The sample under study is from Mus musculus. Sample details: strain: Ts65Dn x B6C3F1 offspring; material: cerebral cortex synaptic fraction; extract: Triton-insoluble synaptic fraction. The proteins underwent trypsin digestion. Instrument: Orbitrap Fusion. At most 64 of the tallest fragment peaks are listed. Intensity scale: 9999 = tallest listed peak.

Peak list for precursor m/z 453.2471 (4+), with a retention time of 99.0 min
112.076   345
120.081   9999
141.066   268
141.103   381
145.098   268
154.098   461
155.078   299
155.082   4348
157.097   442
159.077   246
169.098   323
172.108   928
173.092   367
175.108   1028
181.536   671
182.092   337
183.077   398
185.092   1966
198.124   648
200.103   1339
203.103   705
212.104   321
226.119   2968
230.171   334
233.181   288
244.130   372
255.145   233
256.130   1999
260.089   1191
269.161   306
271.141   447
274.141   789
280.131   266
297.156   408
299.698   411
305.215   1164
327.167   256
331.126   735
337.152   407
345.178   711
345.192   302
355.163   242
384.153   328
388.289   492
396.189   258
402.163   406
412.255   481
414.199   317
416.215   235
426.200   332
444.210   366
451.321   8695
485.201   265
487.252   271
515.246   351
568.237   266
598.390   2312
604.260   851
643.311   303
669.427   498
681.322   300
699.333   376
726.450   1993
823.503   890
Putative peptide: TTAASGDLAQAPGAFK[TMTpro]
Probability correct: 0.99
Modifications: a TMTpro tag on K16
Formula: C73[13C]7H129N19[15N]2O26
Calculated mass: 1808.9593 Da
Bond coverage: 9 of 15
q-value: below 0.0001
Protein match: Microtubule-associated protein 2 (Map2, P20357)
Residues: 1511-1526
Protein's organism: Mus musculus
Precursor neutral mass: 1808.959 Da
Fragment matches: 451.321 -> y1, 598.390 -> y2, 299.698 -> y2(2+), 669.427 -> y3, 726.450 -> y4, 823.503 -> y5, 412.255 -> y5(2+), 203.103 -> b2, 274.141 -> b3, 345.178 -> b4, 604.260 -> b7, 185.092 -> b2-18, 256.130 -> b3-18, 327.167 -> b4-18, 414.199 -> b5-18, 699.333 -> b8-18, 175.108 -> a2, 141.066 -> int. AS-18, 141.103 -> int. AP-28, 145.098 -> int. TA-28, 155.082 -> int. PG, 159.077 -> int. AS, 169.098 -> int. AP, 172.108 -> int. AQ-28, 173.092 -> int. TA, 200.103 -> int. AQ, 226.119 -> int. APG, 244.130 -> int. TAA, 260.089 -> int. SGD, 271.141 -> int. AQA, 297.156 -> int. QAP, 331.126 -> int. ASGD, 120.081 -> imm(F), 305.215 -> whole tag